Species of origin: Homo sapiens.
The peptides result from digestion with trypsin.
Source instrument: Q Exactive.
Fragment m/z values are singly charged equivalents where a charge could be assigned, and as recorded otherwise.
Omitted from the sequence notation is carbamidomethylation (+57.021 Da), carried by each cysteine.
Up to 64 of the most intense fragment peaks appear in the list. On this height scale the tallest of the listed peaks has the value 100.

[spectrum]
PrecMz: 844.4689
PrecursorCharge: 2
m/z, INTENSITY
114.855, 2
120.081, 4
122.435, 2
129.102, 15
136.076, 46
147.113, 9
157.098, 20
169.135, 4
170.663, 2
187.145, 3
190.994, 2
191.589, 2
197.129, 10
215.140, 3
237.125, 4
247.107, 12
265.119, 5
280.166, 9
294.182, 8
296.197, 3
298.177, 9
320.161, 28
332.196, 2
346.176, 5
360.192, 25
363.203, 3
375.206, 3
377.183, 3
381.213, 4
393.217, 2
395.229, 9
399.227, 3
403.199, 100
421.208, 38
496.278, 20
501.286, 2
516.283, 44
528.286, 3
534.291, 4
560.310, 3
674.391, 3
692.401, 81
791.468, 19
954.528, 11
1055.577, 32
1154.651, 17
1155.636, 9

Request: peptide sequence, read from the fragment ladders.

With a charge of 2+, the precursor at m/z 844.4689 amounts to 1686.923 Da as a neutral molecule.

y series from the C-terminal end, starting value H2O + H+ (19.018):
y1 147.113: +128.095 = K
y2 294.182: +147.069 = F
y3 395.229: +101.047 = T
y4 496.278: +101.049 = T
y6 692.401: +196.123 = possibly P + V
y7 791.468: +99.067 = V
y8 954.528: +163.060 = Y
y9 1055.577: +101.049 = T
y10 1154.651: +99.074 = V
From the last y ion to the whole peptide (MH+): 533.28 = a gap that this step does not resolve

Start at 1.007 (a proton) and follow the b series from the N-terminus:
b? 157.098: +156.091 = possibly R, or G + V
b? 320.161: +163.063 = Y
b? 421.208: +101.047 = T
b? 534.291: +113.083 = L/I

The steps fix [gap 156.091]YTLVTYV[gap 196.123]TTFK, where a mass stands for residues that they leave open. Any L could be I.

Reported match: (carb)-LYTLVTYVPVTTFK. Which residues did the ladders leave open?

- (carb)-L: calculated 156.090, observed 156.091
- PV: calculated 196.121, observed 196.123
Peptide mass: 1686.923 Da (calculated).

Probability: 90%
Annotation:
147.113	y1
294.182	y2
395.229	y3
496.278	y4
692.401	y6
791.468	y7
954.528	y8
1055.577	y9
528.286	y9^2+
1154.651	y10
157.098	b1
320.161	b2
421.208	b3
534.291	b4
674.391	y6-H2O
403.199	b3-H2O
516.283	b4-H2O
129.102	a1
393.217	a3
169.135	internal-VP-CO
187.145	internal-TL-CO
197.129	internal-VP
215.140	internal-TL
237.125	internal-YT-CO
247.107	internal-YT-H2O
265.119	internal-YT
280.166	internal-PVT-H2O
296.197	internal-VPV
298.177	internal-PVT
360.192	internal-YVP
399.227	internal-PVTT
120.081	imm F
136.076	imm Y